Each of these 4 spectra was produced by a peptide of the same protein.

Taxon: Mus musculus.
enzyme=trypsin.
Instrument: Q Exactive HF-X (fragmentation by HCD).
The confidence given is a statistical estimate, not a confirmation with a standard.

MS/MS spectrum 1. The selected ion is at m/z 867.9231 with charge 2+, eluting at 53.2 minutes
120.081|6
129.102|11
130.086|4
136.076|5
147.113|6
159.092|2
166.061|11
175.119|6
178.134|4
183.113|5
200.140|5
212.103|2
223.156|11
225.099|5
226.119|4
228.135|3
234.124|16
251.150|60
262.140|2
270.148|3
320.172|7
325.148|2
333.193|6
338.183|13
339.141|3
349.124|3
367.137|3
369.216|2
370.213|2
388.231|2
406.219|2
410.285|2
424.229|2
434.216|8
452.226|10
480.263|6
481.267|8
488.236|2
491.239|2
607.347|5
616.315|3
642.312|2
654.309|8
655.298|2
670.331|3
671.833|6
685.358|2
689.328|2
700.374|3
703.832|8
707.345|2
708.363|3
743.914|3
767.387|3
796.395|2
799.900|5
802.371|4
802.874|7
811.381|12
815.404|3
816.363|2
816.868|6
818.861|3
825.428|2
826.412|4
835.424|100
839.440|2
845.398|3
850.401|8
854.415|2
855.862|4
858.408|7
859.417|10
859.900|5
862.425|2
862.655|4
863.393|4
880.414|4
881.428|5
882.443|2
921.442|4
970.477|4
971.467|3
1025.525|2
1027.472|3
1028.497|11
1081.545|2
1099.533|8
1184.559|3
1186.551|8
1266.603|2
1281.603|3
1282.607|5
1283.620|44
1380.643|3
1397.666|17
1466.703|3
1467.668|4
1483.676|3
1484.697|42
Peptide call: LHSNPSAFNIYCNVR
Chance of being right: 0.99
Lower-ranked matches: none
Fragment assignments: y1 +R 175.119; y3 +NV 388.231; y4 +C 491.239; y5 +Y 654.309; y6 +I 767.387; y7 +N 881.428; y8 +F 1028.497; y9 +A 1099.533; y11 +PS 1283.620; y11++ 642.312; y12 +N 1397.666; y13 +S 1484.697; y14++ +H 811.381; b2 +LH 251.150; b3 +S 338.183; b4 +N 452.226; b7 +PSA 707.345; b8 +F 854.415; b10 +NI 1081.545; y11-NH3 1266.603; y12-NH3 1380.643; y13-NH3 1467.668; y14-H2O++ 802.371; y14-NH3++ 802.874; b3-H2O 320.172; b4-H2O 434.216; b7-H2O 689.328; a2 223.156; a4 424.229; parent-NH3++ 859.417; int. NI-CO 200.140; int. NP 212.103; int. HS 225.099; int. NI 228.135; int. HSN 339.141; imm(F) 120.081; imm(Y) 136.076

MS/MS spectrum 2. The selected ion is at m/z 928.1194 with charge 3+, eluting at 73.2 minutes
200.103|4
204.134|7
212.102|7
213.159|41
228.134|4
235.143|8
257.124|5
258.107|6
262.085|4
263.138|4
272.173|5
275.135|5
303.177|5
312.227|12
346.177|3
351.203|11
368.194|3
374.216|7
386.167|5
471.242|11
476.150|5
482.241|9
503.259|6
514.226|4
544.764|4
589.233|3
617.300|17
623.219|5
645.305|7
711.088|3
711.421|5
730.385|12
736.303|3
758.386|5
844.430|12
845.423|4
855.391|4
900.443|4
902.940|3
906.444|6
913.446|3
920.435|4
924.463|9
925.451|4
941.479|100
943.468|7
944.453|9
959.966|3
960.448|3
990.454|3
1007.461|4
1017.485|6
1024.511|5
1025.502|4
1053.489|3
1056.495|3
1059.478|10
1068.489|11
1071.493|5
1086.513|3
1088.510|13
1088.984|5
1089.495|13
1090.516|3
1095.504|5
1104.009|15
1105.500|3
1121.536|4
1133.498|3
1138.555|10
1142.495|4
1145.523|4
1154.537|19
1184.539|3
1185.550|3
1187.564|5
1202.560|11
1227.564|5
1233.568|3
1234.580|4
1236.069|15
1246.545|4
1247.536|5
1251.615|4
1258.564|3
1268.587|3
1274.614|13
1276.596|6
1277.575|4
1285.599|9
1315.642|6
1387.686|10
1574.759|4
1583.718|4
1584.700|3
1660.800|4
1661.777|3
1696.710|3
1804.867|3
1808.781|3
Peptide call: IVVYTACNNGSSSVISKDGELYMFGK
Chance of being right: 0.99
Lower-ranked matches: none
Fragment assignments: y2 +GK 204.134; y3 +F 351.203; y4 +M 482.241; y5 +Y 645.305; y6 +L 758.386; y8 +GE 944.453; y9 +D 1059.478; y10 +K 1187.564; y11 +S 1274.614; y12 +I 1387.686; y15 +SSV 1660.800; y17 +GS 1804.867; y17++ 902.940; y18++ +N 959.966; y20++ +CN 1068.489; y21++ +A 1104.009; y22++ +T 1154.537; y23++ +Y 1236.069; y24++ +V 1285.599; b2 +IV 213.159; b3 +V 312.227; y21-NH3++ 1095.504; y22-H2O++ 1145.523; y23-NH3++ 1227.564; y24-H2O++ 1276.596; b9-H2O 960.448; b10-H2O 1017.485; b11-NH3 1105.500

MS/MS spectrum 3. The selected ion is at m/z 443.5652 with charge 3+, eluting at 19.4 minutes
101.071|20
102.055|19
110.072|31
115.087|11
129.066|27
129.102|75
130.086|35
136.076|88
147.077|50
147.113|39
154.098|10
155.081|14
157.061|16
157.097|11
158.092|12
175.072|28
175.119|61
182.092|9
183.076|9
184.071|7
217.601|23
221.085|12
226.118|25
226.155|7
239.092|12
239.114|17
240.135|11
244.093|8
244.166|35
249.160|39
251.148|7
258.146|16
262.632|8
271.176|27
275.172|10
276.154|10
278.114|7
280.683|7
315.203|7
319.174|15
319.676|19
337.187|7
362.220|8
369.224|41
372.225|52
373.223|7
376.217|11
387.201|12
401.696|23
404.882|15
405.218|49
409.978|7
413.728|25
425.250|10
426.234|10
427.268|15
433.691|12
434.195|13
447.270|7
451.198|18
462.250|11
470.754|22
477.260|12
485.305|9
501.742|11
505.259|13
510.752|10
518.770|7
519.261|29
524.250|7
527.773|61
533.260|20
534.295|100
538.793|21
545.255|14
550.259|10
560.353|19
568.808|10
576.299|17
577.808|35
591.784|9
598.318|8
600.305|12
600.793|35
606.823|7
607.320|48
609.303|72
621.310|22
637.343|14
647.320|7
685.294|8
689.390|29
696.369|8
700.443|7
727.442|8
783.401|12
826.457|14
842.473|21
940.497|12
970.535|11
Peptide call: SSSPQDKNLPQK
Chance of being right: 0.99
Lower-ranked matches: none
Fragment assignments: y1 +K 147.113; y2 +Q 275.172; y3 +P 372.225; y4 +L 485.305; y6 +KN 727.442; y7 +D 842.473; y8 +Q 970.535; y9++ +P 534.295; y10++ +S 577.808; b2 +SS 175.072; b11++ 591.784; y1-H2O 129.102; y1-NH3 130.086; y2-NH3 258.146; y8-NH3++ 477.260; y10-H2O++ 568.808; b2-H2O 157.061; b3-H2O 244.093; a2 147.077; int. PQDKNL 696.369; imm(Q) 101.071

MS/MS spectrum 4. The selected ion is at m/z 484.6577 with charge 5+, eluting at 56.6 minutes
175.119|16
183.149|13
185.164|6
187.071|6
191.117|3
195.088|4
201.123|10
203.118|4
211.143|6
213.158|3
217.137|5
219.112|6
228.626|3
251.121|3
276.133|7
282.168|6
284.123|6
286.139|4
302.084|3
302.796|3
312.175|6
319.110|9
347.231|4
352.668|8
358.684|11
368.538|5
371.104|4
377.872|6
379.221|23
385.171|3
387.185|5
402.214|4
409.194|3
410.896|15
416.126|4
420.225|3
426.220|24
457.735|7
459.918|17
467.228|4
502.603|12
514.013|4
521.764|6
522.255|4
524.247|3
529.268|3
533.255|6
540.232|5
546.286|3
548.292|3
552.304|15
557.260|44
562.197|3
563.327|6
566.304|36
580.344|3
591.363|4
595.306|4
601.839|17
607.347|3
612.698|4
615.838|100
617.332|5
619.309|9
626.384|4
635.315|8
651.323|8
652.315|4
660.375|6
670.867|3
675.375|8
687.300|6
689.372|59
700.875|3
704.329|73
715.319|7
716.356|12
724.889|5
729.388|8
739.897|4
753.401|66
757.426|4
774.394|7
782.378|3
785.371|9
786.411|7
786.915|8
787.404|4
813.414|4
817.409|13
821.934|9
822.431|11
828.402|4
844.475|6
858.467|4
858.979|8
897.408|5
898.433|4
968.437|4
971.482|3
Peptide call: HRLEDGRGPLVFAGPIFMNHR
Chance of being right: 0.99
Lower-ranked matches: none
Fragment assignments: y1 +R 175.119; y2 +H 312.175; y3 +N 426.220; y4 +M 557.260; y5 +F 704.329; y5++ 352.668; y6 +I 817.409; y7++ +P 457.735; y8 +G 971.482; y9++ +A 521.764; b5 651.323; b10++ 566.304; b10+++ 377.872; b11++ +V 615.838; b11+++ 410.896; b12++ +F 689.372; b12+++ 459.918; b13++ +A 724.889; b14++ +G 753.401; b14+++ 502.603; b16++ +PI 858.467; y3-NH3 409.194; y4-NH3 540.232; y5-NH3 687.300; int. PL-CO 183.149; int. LV-CO 185.164; int. FA-CO 191.117; int. PL 211.143; int. LV 213.158; int. FA 219.112; int. FAG 276.133
Another precursor seems to contribute: LKVLDGIPPPYDK [z=3] - y4 522.255; y5 619.309; b6 626.384; y6 716.356

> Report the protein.
E3 ubiquitin-protein ligase MYCBP2 (Mycbp2, Q7TPH6).